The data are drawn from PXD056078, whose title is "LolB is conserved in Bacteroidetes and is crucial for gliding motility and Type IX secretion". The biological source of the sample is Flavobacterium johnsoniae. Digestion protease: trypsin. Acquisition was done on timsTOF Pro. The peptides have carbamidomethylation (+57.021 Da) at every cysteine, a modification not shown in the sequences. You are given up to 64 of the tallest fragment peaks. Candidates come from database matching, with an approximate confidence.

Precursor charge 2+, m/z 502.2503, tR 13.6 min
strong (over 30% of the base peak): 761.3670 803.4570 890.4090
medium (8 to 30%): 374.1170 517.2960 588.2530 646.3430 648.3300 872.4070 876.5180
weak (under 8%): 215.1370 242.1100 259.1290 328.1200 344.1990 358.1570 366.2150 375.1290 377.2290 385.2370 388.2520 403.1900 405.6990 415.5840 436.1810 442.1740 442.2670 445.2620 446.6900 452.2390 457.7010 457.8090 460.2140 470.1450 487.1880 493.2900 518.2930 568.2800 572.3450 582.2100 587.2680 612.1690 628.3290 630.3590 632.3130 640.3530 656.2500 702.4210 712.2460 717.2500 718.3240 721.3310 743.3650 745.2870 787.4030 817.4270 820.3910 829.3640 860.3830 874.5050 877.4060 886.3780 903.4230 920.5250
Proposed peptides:
  IEDEEIQK (99%)
Modified residues: none | Calculated monoisotopic mass: 1002.4870 Da | Matched intensity: 45% | Protein: Methionine--tRNA ligase (metG, A5FLM7) | Organism: Flavobacterium johnsoniae | Order not fixed by the main ion series: I6-K8
Fragment ions: 388.2520: y3 | 517.2960: y4 | 646.3430: y5 | 761.3670: y6 | 890.4090: y7 | 358.1570: b3 | 628.3290: y5-H2O | 743.3650: y6-H2O | 872.4070: y7-H2O | 215.1370: a2 | 374.1170: int(EDE)